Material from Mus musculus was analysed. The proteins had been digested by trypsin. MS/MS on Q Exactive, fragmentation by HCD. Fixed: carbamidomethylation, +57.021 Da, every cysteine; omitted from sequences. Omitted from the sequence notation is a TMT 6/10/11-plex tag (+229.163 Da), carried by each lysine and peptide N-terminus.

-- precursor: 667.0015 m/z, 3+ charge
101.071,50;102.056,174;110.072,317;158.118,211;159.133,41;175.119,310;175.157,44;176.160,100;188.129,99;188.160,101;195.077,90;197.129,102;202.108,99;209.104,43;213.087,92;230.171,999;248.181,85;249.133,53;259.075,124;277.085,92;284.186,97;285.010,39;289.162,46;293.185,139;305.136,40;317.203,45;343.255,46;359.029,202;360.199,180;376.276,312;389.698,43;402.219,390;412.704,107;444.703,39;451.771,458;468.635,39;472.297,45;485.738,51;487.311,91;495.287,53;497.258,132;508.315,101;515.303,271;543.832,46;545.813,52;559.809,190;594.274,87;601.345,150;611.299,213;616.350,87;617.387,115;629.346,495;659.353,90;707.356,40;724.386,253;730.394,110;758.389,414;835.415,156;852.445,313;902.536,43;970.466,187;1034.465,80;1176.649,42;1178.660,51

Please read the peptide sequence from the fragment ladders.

A neutral mass of 1997.983 Da follows from the precursor at m/z 667.0015 with charge 3+.

y series, read from the C-terminus, beginning at water plus a proton (19.018):
y1 175.119: +156.101 = R
y2 289.162: +114.043 = N
y3 360.199: +71.037 = A
y4 497.258: +137.059 = H
y5 611.299: +114.041 = N
y6 724.386: +113.087 = L/I
y7 852.445: +128.059 = Q
End of the y ladder to MH+: 1146.54 = unidentified residues

b ladder, read from the N-terminal end, beginning with a proton (1.007):
b2 402.219: +401.212 = a gap that may be D + G, after taking off the terminal +229.16 (this step gives no order)
b3 515.303: +113.084 = L/I
b4 629.346: +114.043 = N
b5 758.389: +129.043 = E
b7 1034.465: +276.076 = a gap that may be E + M(+15.99) (this step gives no order)

From b 1034.465, y 852.445 and the neutral mass: 113.09 = L/I

So far the sequence reads {401.212}LNE{276.076}LQLNHANR, with masses in place of the unread parts. L is written for L/I.

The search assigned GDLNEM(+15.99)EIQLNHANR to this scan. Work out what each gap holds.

401.212: (+229.16)-GD, 401.211 by calculation
276.076: M(+15.99)E, 276.078 by calculation
The peptide's calculated mass is 1997.979 Da.

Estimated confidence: almost certain
Fragment assignments:
ion	m/z
y1	175.119
y2	289.162
y3	360.199
y4	497.258
y4++	249.133
y5	611.299
y6	724.386
y7	852.445
b2	402.219
b3	515.303
b4	629.346
b5	758.389
b7	1034.465
y5-NH3	594.274
y6-NH3	707.356
y7-NH3	835.415
b7-CH4SO	970.466
a3	487.311
a5	730.394
int(HA)	209.104
int(EM(+15.99)-H2O)	259.075
int(EM(+15.99))	277.085
Q immonium	101.071
E immonium	102.056
H immonium	110.072
whole tag	230.171